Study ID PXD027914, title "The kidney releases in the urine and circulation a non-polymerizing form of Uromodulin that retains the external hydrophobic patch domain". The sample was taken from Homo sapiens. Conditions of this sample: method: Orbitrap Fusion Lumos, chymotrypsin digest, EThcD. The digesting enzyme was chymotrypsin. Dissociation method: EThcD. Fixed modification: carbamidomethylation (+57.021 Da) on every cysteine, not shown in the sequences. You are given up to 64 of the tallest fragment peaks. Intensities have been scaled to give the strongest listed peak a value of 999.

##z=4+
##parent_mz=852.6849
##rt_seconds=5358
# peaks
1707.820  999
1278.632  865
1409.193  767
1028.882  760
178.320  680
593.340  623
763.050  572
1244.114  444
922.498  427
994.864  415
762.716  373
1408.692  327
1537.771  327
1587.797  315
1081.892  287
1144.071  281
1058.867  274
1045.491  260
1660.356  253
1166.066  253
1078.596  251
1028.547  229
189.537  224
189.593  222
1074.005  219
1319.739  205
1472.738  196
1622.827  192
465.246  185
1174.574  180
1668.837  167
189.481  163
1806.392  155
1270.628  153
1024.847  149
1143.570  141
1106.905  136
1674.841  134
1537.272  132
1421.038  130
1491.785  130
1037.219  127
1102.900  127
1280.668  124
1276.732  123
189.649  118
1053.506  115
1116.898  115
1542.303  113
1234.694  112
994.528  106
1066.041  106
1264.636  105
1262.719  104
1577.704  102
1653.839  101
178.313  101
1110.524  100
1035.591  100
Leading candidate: AFTQKTIDRLAGKPTHVNVSVVMAEVDGTCY
Match probability: 0.90
Other contenders: none close
Calculated monoisotopic mass: 3406.7013 Da
Error: +2.7 ppm
Backbone bonds with an ion: 11 of 30
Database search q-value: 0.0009
Source protein: Isoform 1 of Immunoglobulin heavy constant alpha 1 (IGHA1, P01876-1)
Measured neutral mass: 3406.710 Da
Peaks accounted for:
c4 465.246
c5 593.340
c8 922.498
c28^3+ 994.864
z28^3+ 1024.847
c29^3+ 1028.547
c29^3+ M+1 1028.882
z19^2+ 1045.491
y19^2+ 1053.506
z20^2+ 1074.005
c9 1078.596
c30^3+ 1081.892
z22^2+ 1166.066
z23^2+ 1244.114
c11 1262.719
c12 1319.739
z26^2+ 1408.692
z26^2+ M+1 1409.193
z27^2+ 1472.738
c28^2+ 1491.785
c29^2+ 1542.303
y30^2+ 1668.837